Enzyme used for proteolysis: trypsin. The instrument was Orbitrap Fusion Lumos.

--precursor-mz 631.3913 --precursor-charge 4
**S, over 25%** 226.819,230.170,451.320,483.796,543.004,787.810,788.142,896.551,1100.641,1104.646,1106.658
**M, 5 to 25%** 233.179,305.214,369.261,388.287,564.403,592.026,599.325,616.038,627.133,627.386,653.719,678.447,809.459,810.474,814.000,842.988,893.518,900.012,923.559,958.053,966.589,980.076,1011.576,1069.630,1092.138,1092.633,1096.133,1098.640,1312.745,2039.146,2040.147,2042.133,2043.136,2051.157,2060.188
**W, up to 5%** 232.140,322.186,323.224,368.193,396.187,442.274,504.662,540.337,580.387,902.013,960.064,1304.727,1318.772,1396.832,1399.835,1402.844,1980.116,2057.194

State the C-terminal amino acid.
K, lysine.

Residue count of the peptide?
The peptide has 12 residues.

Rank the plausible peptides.
* [TMTpro]-K[TMTpro]GGDIK[TMTpro]DFANLK[TMTpro] | 99%

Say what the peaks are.
y_1 = 451.320, y_2 = 564.403, y_3 = 678.447, y_5 = 896.551, y_6 = 1011.576, y_11²⁺ = 893.518, b_1²⁺ = 369.261, b_4 = 966.589, b_4²⁺ = 483.796, b_5²⁺ = 540.337, b_6³⁺ = 504.662, b_7²⁺ = 814.000, b_7³⁺ = 543.004, b_8³⁺ = 592.026, b_10²⁺ = 980.076, b_10³⁺ = 653.719, p-NH3⁴⁺ = 627.133, intact tag = 305.214, p-NH3⁴⁺ 13C = 627.386